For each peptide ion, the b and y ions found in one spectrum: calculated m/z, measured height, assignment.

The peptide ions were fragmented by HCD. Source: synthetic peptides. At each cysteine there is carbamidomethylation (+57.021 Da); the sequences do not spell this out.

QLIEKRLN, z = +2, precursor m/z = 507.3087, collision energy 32
133.061;8 = y1|242.150;21 = b2|386.737;15 = y6++|402.246;20 = y3|441.282;9 = b7++|443.279;11 = y7++|530.341;58 = y4|659.383;89 = y5|
772.468;100 = y6|885.552;6 = y7

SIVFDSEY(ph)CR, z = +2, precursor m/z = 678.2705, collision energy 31
175.119;14 = y1|201.123;83 = b2|300.192;29 = b3|528.678;8 = y7++|578.179;15 = y3|707.222;10 = y4|794.254;68 = y5|909.281;72 = y6|
1056.349;100 = y7|1155.418;40 = y8

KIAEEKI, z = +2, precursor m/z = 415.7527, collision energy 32
132.102;27 = y1|242.186;13 = b2|260.197;60 = y2|313.223;3 = b3|389.239;30 = y3|442.266;10 = b4|518.282;13 = y4|571.309;37 = b5|
589.319;100 = y5|699.404;20 = b6|702.403;37 = y6